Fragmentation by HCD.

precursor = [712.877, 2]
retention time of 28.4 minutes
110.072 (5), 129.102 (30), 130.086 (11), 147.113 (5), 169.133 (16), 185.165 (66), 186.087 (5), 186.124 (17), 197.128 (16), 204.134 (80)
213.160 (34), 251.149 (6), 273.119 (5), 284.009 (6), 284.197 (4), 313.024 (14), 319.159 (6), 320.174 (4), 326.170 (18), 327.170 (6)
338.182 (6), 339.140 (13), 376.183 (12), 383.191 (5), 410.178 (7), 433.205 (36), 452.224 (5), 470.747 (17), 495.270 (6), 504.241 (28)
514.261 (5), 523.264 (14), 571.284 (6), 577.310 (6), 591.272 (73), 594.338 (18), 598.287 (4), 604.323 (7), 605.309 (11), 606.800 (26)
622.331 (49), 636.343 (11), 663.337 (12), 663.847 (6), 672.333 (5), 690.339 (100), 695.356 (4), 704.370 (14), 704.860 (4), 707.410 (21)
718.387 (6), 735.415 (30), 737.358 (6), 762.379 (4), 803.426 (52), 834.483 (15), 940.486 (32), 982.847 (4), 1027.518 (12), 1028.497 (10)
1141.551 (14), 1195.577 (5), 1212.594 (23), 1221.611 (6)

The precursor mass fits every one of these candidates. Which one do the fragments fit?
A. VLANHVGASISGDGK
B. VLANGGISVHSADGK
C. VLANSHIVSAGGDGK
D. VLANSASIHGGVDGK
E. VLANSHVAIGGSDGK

Choose C, VLANSHIVSAGGDGK.

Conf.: firm, 99%
Peak identities: y1 (147.113); y2 (204.134); y3 (319.159); y4 (376.183); y5 (433.205); y6 (504.241); y7 (591.272); y8 (690.339); y9 (803.426); y10 (940.486); y10^2 (470.747); y11 (1027.518); y11^2 (514.261); y12 (1141.551); y12^2 (571.284); y13 (1212.594); y13^2 (606.800); y14^2 (663.337); b2 (213.160); b3 (284.197); b6 (622.331); b7 (735.415); b8 (834.483); b13 (1221.611); y1-H2O (129.102); y1-NH3 (130.086); y2-H2O (186.124); y8-H2O (672.333); y13-NH3 (1195.577); y13-NH3^2 (598.287); b6-H2O (604.323); b6-NH3 (605.309); b7-NH3 (718.387); a2 (185.165); a6 (594.338); precursor-NH3^2 (704.370); internal-AN (186.087); internal-HI (251.149); internal-ANS (273.119); internal-SHI-H2O (320.174); internal-SHI (338.182); internal-NSH (339.140); internal-ANSH (410.178); internal-NSHI (452.224); H immonium (110.072)